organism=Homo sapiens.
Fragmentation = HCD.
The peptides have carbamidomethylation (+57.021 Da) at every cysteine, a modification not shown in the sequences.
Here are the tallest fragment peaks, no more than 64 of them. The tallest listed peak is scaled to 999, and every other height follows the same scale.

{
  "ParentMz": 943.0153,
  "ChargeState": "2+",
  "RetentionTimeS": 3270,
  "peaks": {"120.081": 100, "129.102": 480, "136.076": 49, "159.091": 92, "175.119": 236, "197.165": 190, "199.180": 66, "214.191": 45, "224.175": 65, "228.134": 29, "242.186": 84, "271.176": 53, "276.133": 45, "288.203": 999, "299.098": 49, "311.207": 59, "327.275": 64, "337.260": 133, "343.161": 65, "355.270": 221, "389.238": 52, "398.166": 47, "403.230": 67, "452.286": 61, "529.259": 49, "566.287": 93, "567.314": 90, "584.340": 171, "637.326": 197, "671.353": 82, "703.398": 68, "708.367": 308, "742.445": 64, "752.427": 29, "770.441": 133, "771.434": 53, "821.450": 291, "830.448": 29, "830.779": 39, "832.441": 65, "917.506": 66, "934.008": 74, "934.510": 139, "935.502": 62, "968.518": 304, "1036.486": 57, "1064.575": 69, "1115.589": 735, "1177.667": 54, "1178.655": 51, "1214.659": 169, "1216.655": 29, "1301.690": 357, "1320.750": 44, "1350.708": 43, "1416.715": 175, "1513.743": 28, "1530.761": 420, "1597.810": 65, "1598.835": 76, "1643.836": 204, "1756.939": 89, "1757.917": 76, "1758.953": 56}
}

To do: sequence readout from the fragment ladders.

The neutral mass of the precursor (m/z 943.0153, 2+) is 1884.016 Da.

Reading from the C-terminal end, the y series starts at water plus a proton (19.018):
y1 175.119: +156.101 = R
y2 288.203: +113.084 = L/I
y3 403.230: +115.027 = D
y4 566.287: +163.057 = Y
y5 637.326: +71.039 = A
y6 708.367: +71.041 = A
y7 821.450: +113.083 = L/I
y8 968.518: +147.068 = F
y9 1115.589: +147.071 = F
y10 1214.659: +99.070 = V
y11 1301.690: +87.031 = S
y12 1416.715: +115.025 = D
y13 1530.761: +114.046 = N
y14 1643.836: +113.075 = L/I
y15 1756.939: +113.103 = L/I
Step from the final y ion to the whole peptide (MH+): 128.08 = K

We read the b series from the N-terminus, starting from a proton (1.007):
b2 242.186: +241.179 = perhaps K + L/I (order unknown)
b3 355.270: +113.084 = L/I
b5 584.340: +229.070 = perhaps D + N (order unknown)
b7 770.441: +186.101 = perhaps S + V (order unknown)
b8 917.506: +147.065 = F
b9 1064.575: +147.069 = F
b10 1177.667: +113.092 = L/I

Peptide matched to the spectrum: KLINDSVFFLAAYDLR, computed mass 1884.015 Da. The masses do not tell L from I, so that choice is not read from the ladders.

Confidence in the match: near certain
Assigned peaks:
Imm-F: 120.081
Imm-Y: 136.076
y1: 175.119
a2: 214.191
b2-H2O: 224.175
internal-IN: 228.134
b2: 242.186
y2-NH3: 271.176
y2: 288.203
a3: 327.275
b3-H2O: 337.260
internal-IND: 343.161
b3: 355.270
y3: 403.230
b4-NH3: 452.286
y4: 566.287
b5-NH3: 567.314
b5: 584.340
y5: 637.326
y6: 708.367
a7: 742.445
b7-H2O: 752.427
b7: 770.441
y7: 821.450
b8: 917.506
precursor-H2O^2: 934.008
precursor-NH3^2: 934.510
y8: 968.518
b9: 1064.575
y9: 1115.589
b10: 1177.667
y10: 1214.659
y11: 1301.690
y12: 1416.715
y13-NH3: 1513.743
y13: 1530.761
b14: 1597.810
y14: 1643.836
y15: 1756.939